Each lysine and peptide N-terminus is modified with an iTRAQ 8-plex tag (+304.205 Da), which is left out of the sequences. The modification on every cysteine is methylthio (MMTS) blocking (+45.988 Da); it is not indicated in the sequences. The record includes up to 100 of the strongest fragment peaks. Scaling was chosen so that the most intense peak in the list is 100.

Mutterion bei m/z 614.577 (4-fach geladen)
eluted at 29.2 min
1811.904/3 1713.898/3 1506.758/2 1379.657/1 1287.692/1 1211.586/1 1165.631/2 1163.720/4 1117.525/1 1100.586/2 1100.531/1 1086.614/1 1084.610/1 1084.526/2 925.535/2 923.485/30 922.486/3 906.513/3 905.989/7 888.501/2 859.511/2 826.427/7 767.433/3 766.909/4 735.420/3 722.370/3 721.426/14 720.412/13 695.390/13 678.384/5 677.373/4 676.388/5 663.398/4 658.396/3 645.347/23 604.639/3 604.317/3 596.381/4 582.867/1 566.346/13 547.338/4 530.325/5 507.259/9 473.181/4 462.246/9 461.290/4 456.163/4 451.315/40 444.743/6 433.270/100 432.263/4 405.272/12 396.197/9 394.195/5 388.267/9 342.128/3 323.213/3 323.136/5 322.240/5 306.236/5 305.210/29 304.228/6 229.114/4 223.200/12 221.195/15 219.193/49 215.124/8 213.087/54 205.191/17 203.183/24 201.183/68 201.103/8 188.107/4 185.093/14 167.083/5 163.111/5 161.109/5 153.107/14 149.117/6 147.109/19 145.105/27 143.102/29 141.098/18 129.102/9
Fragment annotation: 305.210 is whole tag, 342.128 is int(PDE), 405.272 is a1, 433.270 is b1, 451.315 is y1, 462.246 is y5++, 530.325 is b2, 566.346 is y2, 604.317 is y10+++, 645.347 is b3, 677.373 is y3-H2O, 678.384 is y6++, 695.390 is y3, 735.420 is y7++, 766.909 is b8++, 826.427 is y4, 905.989 is y10++, 923.485 is y5, 1100.531 is b7, 1713.898 is y9
Sequence: QPDPDENKPMEDK
Conf.: 99%
Modified residues: only the fixed ones | Molecular formula: C84[13C]21H171N26[15N]3O35S | Calculated monoisotopic mass: 2454.2829 Da | Matched intensity: 35% | Bond coverage: 11 of 12 | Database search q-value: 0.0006 | Protein match: Calpastatin (CAST, P20810) | Species: Homo sapiens | Precursor neutral mass: 2454.279 Da | Order taken from the database: D5-E6

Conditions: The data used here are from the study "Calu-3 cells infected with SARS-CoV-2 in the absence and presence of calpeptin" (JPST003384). Material from Homo sapiens was analysed. Recorded for this sample: strain: Calu-3; material: cells. Digested with trypsin. MS used: TripleTOF 5600.